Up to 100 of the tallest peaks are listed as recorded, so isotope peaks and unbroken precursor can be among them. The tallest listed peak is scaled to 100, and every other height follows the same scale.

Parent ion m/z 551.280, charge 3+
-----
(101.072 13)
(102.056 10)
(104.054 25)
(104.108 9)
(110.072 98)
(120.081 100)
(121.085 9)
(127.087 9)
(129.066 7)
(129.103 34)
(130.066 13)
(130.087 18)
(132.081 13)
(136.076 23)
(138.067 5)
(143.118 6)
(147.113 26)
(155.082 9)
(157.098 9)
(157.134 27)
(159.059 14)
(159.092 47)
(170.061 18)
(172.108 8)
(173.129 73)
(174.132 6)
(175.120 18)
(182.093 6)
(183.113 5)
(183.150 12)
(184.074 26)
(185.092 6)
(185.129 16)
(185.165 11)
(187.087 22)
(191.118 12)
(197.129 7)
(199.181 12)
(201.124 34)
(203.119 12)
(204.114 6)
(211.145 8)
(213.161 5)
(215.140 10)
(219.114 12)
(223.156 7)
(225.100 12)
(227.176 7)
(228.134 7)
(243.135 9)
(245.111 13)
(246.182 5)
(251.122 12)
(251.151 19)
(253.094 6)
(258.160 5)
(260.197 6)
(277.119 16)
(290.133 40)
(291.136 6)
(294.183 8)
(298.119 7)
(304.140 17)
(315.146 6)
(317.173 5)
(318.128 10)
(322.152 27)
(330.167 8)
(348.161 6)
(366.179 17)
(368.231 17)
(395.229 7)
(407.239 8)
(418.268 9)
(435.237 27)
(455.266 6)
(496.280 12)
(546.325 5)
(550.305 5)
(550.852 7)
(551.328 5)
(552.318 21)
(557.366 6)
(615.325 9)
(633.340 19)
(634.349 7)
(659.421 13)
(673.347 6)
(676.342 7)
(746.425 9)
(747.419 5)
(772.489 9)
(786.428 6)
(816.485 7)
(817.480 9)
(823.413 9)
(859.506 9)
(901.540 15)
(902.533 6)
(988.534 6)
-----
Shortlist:
  MWQAFELIHTTFK, very high
PTMs: none
Formula: C79H114N18O19S
Monoisotopic mass: 1650.8228 Da
Intensity explained: 37%
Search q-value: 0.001
Protein's organism: Neurospora crassa
Order not fixed by the main ion series: M1-W2, Q3-F5
Annotation: 147.113 -> y1; 294.183 -> y2; 395.229 -> y3; 496.280 -> y4; 633.340 -> y5; 317.173 -> y5++; 746.425 -> y6; 859.506 -> y7; 988.534 -> y8; 318.128 -> b2; 129.103 -> y1-H2O; 130.087 -> y1-NH3; 615.325 -> y5-H2O; 290.133 -> a2; 101.072 -> imm(Q); 102.056 -> imm(E); 104.054 -> imm(M); 110.072 -> imm(H); 120.081 -> imm(F); 159.092 -> imm(W); 121.085 -> imm(F) M+1; 291.136 -> a2 M+1; 634.349 -> y5 M+1

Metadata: Species of origin: Neurospora crassa. Conditions of this sample: strain: FGSC 2489; genotype: wild type; medium: Vogel's salts, pre-grown on 2% sucrose; treatment: cellobiose; dose: 0.5%; time: 2 minute. The proteins were cleaved with trypsin. Source instrument: Q Exactive.